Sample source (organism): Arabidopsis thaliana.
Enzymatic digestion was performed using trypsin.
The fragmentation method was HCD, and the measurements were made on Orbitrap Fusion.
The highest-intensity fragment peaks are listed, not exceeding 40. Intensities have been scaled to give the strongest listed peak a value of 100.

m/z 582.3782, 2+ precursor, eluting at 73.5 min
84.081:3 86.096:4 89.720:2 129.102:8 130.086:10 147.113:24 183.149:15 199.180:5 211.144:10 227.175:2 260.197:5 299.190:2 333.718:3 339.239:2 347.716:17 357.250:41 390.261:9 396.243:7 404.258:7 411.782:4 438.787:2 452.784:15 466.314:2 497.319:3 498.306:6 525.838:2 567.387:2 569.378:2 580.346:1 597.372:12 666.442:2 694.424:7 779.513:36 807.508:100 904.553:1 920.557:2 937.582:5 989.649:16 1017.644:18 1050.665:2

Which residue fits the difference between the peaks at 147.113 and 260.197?
The difference is 113.084, which corresponds to leucine or isoleucine (L/I), residue mass 113.084.

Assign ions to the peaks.
y1 +K 147.113
y2 +I 260.197
y3 +P 357.250
y5 +PI 567.387
y7++ +RV 411.782
y8 +D 937.582
y9 +L 1050.665
y9++ 525.838
b2 +LL 227.175
b4 +DR 498.306
b5 +V 597.372
b5++ 299.190
b6 +P 694.424
b6++ 347.716
b7 +I 807.508
b7++ 404.258
b8 +P 904.553
b8++ 452.784
b9 +I 1017.644
y1-H2O 129.102
y1-NH3 130.086
y3-H2O 339.239
y8-NH3 920.557
b5-NH3 580.346
a2 199.180
a5 569.378
a7 779.513
a9 989.649
int. PI-CO 183.149
int. PI 211.144
int. RVPI 466.314
immonium K-NH3 84.081
immonium L/I 86.096

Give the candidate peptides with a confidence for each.
LLDRVPIPIK (99%)

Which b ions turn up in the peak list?
b2, b4, b5, b6, b7, b8 and b9.

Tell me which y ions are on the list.
y1, y2, y3, y5, y7, y8 and y9.

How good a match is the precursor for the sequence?
The m/z should be 582.3792 in theory, so the error is -1.7 ppm.

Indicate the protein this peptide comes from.
DExH-box ATP-dependent RNA helicase DExH12 (BRR2A, Q9SYP1), residues 1064 to 1073; it is shared, with other genes numbering 3.